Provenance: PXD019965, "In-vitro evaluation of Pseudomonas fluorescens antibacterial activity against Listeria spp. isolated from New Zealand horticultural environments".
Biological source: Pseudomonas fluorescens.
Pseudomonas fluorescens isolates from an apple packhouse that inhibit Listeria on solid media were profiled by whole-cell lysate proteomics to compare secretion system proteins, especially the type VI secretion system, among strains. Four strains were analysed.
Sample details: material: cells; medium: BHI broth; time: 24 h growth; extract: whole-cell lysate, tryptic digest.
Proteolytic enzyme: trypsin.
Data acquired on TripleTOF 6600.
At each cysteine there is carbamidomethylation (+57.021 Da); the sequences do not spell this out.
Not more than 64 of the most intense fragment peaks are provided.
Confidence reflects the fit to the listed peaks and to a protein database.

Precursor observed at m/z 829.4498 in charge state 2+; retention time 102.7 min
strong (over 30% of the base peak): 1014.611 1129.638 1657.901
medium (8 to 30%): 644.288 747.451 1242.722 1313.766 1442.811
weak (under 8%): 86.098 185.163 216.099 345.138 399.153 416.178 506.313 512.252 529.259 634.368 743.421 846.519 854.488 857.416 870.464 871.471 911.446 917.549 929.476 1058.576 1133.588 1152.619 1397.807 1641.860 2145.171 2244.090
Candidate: SQEAIDPAVLQALFR - 99%
PTMs: none
Monoisotopic mass: 1656.8835 Da
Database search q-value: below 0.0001
Ion assignments:
ion	m/z
y9+	1014.611
y10+	1129.638
prec+	1657.901
y11+	1242.722
y12+	1313.766
b6+	644.288
y6+	747.451
y13+	1442.811
b4+	416.178
b2+	216.099
b5+	529.259
imm(L/I)	86.098
b3+	345.138
y5+	634.368
y7+	846.519
b9+	911.446
y4+	506.313
b4-NH3+	399.153
y8+	917.549